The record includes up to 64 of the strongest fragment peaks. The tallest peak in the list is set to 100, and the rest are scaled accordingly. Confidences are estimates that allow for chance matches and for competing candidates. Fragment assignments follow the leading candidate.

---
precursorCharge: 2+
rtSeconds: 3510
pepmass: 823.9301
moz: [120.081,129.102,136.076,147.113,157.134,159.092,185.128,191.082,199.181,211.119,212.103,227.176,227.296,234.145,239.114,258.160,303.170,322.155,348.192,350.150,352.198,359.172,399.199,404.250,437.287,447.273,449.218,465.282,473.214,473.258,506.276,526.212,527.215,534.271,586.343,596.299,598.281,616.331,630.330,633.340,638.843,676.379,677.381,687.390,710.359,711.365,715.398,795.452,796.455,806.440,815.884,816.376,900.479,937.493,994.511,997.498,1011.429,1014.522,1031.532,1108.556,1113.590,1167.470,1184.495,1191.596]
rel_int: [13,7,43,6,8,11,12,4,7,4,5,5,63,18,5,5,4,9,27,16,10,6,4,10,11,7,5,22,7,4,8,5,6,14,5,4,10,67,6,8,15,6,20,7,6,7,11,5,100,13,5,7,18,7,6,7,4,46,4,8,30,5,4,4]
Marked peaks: none made
Proposed peptides: unknown
Neutral mass: 1645.846 Da

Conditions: The sample comes from Homo sapiens. Digestion protease: trypsin. Instrument used: Orbitrap Exploris 480. Fragmentation used: HCD.